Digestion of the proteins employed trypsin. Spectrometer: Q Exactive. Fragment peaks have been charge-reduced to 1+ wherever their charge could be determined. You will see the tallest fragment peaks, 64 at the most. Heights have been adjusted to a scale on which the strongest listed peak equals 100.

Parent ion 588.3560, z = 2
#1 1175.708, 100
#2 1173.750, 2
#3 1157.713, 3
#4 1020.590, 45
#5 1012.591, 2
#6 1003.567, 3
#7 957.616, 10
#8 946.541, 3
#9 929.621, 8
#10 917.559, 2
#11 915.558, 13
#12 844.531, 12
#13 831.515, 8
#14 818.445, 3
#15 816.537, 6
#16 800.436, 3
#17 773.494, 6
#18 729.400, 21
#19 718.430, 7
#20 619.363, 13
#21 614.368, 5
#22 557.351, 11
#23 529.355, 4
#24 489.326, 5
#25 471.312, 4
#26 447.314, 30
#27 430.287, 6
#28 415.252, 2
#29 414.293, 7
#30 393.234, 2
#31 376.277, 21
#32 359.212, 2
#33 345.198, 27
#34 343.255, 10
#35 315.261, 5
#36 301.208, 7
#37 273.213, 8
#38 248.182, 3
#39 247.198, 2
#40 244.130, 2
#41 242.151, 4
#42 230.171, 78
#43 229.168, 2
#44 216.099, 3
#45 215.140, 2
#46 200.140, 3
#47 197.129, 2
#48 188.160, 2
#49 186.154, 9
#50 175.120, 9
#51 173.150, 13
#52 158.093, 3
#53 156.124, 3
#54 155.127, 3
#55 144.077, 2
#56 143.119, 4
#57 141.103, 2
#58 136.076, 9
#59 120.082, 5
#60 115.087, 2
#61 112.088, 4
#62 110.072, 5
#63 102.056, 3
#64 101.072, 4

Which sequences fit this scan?
[+229.1629]-DLVGDAK[+229.1629] (prob. 0.99)

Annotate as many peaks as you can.
y1+ = 376.277, y2+ = 447.314, y4+ = 619.363, y5+ = 718.430, y6+ = 831.515, b1+ = 345.198, b3+ = 557.351, b4+ = 614.368, b5+ = 729.400, b6+ = 800.436, a2+ = 430.287, a3+ = 529.355, p+ = 1175.708, intact tag = 230.171